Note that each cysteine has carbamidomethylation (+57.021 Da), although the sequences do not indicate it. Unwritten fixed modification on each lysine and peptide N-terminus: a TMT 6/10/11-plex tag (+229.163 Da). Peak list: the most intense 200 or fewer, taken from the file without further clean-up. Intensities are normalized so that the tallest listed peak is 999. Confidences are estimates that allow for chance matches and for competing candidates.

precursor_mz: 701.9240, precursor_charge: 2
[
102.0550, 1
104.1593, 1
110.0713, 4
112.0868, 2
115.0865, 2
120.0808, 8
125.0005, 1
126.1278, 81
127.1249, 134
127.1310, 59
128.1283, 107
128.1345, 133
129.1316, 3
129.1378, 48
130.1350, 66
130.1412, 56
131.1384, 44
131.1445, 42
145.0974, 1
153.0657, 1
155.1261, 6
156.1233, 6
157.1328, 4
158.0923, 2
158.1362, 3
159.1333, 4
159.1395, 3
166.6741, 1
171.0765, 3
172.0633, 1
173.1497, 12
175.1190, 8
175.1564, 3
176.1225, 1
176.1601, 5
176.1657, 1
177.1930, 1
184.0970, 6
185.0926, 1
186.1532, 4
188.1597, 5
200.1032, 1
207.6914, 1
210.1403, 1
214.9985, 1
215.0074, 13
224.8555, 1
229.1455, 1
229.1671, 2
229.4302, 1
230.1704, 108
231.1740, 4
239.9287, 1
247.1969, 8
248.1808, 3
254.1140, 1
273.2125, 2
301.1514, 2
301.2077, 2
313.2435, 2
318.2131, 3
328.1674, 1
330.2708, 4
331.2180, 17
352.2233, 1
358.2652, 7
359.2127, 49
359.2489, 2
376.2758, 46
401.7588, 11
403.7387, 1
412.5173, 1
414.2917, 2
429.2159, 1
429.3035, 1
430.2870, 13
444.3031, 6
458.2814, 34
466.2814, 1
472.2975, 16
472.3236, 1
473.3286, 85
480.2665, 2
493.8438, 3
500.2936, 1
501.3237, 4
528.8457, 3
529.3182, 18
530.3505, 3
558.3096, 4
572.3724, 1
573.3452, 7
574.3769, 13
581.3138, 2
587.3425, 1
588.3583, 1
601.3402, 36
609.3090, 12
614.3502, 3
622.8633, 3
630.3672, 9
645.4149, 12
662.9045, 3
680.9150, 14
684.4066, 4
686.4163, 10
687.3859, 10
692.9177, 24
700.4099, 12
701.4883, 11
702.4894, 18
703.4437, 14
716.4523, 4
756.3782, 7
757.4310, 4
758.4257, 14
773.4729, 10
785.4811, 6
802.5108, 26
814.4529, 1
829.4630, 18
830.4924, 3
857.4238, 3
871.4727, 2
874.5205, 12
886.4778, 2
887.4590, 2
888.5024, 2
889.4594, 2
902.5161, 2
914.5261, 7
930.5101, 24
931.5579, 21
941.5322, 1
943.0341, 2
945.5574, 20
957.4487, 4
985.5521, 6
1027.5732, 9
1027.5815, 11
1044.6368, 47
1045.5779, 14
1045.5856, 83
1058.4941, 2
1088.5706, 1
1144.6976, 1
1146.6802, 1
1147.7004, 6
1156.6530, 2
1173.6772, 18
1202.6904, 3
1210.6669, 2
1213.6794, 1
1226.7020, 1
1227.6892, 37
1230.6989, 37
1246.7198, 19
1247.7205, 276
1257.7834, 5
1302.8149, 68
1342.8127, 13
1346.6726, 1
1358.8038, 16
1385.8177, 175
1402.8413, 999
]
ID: EIEVGGGRK
Estimated probability: 90%
Elemental formula: C55[13C]8H109N15[15N]2O18
Error: -0.8 ppm
Explained intensity: 62%
Observed mass: 1401.833 Da
Order not shown by the fragments: none
Annotated peaks:
precursor: 1402.8413
reporter: 127.1249
reporter: 128.1345
intact tag: 230.1704
reporter: 128.1283
reporter: 126.1278
reporter: 130.1350
reporter: 127.1310
reporter: 130.1412
b1: 359.2127
reporter: 129.1378
y8: 1044.6368
y1: 376.2758
reporter: 131.1384
reporter: 131.1445
b3: 601.3402
y6: 802.5108
precursor-H2O++: 692.9177
y7: 931.5579
a1: 331.2180
b2: 472.2975
y6++: 401.7588
b8: 1027.5815
y5-NH3: 686.4163
y7-NH3: 914.5261
y1-H2O: 358.2652
a3: 573.3452
a2: 444.3031
y6-NH3: 785.4811
b5: 757.4310
intact tag isotope: 231.1740
reporter: 129.1316
b7: 871.4727
immonium R-NH3: 112.0868
y1-NH3: 359.2489
y5++: 352.2233
b6: 814.4529
y3-NH3: 572.3724
y7++: 466.2814
immonium E: 102.0550

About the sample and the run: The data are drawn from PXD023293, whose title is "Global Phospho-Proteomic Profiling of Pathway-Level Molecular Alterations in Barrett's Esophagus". This one is from Homo sapiens. Sample conditions: material: esophageal biopsy; multiplexed: Barrett's esophagus, paired adjacent normal and non-Barrett's control biopsies. Protease: trypsin. What were the spectra measured on? Q Exactive HF-X. Fragment m/z values are singly charged equivalents where a charge could be assigned, and as recorded otherwise.